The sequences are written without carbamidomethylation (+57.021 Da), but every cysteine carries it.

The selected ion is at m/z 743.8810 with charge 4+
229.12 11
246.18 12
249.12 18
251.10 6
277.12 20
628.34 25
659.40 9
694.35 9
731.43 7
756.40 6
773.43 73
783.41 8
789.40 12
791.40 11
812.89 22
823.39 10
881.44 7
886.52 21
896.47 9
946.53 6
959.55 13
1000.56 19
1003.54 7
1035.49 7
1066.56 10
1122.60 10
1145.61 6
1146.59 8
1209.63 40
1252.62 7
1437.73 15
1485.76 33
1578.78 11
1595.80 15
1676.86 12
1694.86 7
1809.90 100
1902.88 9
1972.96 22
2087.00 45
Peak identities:
y2	246.18
y5	659.40
y6	773.43
y7	886.52
y8	1000.56
b10	1066.56
b13	1437.73
b15	1595.80
b16	1694.86
b17	1809.90
b18	1972.96
b19	2087.00
y6-NH3	756.40
y9-NH3	1146.59
b15-NH3	1578.78
b15-H2O++	789.40
b16-H2O	1676.86
b19-NH3++	1035.49
Hits:
1. GKPEAHFSLVHYAGTVDYNINNWLVK: good, 90%
PTMs: none
Intensity explained: 58%
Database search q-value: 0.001
Measured neutral mass: 2971.495 Da
Stretches of unproven order: G1-V10, H11-A13, G14-T15, N22-L24, V25-K26

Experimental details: Sample organism: Danio rerio. Sample conditions: material: regenerating mandible tissue. The peptides come from proteins digested with trypsin. The spectra were recorded on Q Exactive HF. The peak lists were processed by MaxQuant, which moves fragments of known charge to their 1+ m/z.